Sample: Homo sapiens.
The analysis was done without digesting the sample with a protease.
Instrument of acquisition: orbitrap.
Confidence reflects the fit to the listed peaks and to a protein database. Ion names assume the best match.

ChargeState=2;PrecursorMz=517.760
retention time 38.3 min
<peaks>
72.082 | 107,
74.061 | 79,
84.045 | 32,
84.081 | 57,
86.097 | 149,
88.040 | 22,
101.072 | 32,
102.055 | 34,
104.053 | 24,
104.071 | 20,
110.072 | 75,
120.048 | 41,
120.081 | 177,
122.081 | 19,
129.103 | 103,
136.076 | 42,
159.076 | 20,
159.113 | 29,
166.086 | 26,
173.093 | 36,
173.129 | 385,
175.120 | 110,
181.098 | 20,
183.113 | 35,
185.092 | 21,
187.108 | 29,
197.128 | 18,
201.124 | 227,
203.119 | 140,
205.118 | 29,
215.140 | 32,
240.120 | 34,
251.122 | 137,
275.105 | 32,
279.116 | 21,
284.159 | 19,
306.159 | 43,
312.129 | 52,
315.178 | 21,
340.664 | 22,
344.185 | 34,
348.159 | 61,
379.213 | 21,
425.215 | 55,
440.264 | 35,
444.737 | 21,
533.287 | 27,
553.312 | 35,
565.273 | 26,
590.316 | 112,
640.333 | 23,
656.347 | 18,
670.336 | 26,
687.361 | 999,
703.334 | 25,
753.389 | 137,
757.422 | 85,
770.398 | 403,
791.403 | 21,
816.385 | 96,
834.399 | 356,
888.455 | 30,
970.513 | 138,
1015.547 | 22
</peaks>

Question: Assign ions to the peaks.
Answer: y1 +R = 175.120 | y2 +M = 306.159 | y4 +QV = 533.287 | y6 +PG = 687.361 | y6^2 = 344.185 | y7 +M[Oxidation] = 834.399 | b2 +TV = 201.124 | b3 +M[Oxidation] = 348.159 | y6-NH3 = 670.336 | y7-CH4SO = 770.398 | b2-H2O = 183.113 | b3-CH4SO = 284.159 | a1 = 74.061 | a2 = 173.129 | imm V = 72.082 | imm Q-NH3 = 84.045 | imm Q = 101.072 | imm M = 104.053

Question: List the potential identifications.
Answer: TVM[Oxidation]PGQVMR (confidence 99%)

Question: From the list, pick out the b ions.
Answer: b2 and b3.

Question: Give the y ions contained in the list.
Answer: y1, y2, y4, y6 and y7.

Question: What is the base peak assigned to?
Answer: The ion y6 accounts for m/z 687.361: the last 6 residues (PGQVMR), charge 1+.